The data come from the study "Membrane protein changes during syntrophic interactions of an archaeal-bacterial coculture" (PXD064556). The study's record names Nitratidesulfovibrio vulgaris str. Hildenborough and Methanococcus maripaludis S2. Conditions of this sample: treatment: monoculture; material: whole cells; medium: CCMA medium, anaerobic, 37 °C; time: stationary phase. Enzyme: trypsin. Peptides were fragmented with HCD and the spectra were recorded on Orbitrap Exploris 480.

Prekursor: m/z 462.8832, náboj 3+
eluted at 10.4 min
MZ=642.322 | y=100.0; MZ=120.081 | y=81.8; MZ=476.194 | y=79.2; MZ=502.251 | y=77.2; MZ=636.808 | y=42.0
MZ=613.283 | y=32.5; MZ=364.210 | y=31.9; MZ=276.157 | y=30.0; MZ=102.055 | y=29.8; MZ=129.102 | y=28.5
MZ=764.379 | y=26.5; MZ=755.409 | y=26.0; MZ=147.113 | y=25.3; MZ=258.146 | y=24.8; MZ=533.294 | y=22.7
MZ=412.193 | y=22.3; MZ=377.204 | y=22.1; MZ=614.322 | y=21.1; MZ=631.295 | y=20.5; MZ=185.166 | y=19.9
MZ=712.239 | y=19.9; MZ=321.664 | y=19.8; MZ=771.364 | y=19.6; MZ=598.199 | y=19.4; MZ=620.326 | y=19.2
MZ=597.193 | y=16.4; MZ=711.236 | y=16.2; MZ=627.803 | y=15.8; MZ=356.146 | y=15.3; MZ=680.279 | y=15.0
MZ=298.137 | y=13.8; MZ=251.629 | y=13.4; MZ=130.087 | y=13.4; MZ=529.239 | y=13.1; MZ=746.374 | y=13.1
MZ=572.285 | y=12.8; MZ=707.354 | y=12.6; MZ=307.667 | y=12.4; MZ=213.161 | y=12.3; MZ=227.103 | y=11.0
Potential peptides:
1) RGM(ox)DFGSSGVTEK (0.99)
Molecular formula: C56H91N17O22S; Monoisotopic mass: 1385.6245 Da; Mass error: +2.3 ppm; Cleavages seen: 8 of 12; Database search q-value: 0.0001; Protein: CDC48 cell division cycle protein family member (MMP0176, Q6M0U2); Residues: 616-628; Species: Methanococcus maripaludis; Precursor neutral mass: 1385.628 Da
Fragment ions: 147.113: y1 | 276.157: y2 | 377.204: y3 | 533.294: y5 | 620.326: y6 | 707.354: y7 | 764.379: y8 | 476.194: b4 | 680.279: b6 | 129.102: y1-H2O | 130.087: y1-NH3 | 258.146: y2-H2O | 746.374: y8-H2O | 412.193: b4-CH4SO | 102.055: E immonium | 120.081: F immonium
Probably mixed in: IERNEIEPEEK/3 at m/z 462.57, with 502.251: y4 | 631.295: y5 | 642.322: b5 | 755.409: b6